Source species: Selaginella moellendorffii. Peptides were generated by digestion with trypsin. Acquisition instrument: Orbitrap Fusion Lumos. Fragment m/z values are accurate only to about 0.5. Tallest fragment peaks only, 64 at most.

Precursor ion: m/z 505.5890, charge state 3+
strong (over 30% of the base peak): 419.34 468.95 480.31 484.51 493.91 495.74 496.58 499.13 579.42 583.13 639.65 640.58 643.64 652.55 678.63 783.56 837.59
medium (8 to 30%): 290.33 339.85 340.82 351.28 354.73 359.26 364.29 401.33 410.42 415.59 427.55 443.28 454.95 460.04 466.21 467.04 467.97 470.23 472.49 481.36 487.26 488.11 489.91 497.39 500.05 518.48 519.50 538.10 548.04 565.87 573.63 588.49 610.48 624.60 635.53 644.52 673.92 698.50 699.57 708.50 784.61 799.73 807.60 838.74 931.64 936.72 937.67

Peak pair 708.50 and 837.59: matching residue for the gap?
Observed difference: 129.09. Matching residue: glutamate (E). Residue mass: 129.04.

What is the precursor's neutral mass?
Multiplying (m/z − 1.00728) by 3 gives a neutral mass of 1513.745 Da.

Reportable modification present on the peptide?
Yes, list oxidation on M12.

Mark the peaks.
  339.85 y6^2+
  351.28 y3
  354.73 b6^2+
  419.34 b7^2+
  460.04 b8-H2O^2+
  468.95 b8^2+
  480.31 y4
  481.36 y4 13C
  518.48 b9^2+
  579.42 y5
  583.13 b10^2+
  708.50 b6
  807.60 y7
  837.59 b7
  838.74 b7 13C

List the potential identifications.
TLHNELEVVEGM(+15.99)K [confident]

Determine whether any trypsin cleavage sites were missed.
No missed sites.

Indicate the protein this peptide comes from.
Uncharacterized protein (SELMODRAFT_108429, D8S490), residues 195 to 207; it is shared, with other genes numbering 1.

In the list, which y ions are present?
y3, y4, y5, y6 and y7.

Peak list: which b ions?
b6, b7, b8, b9 and b10.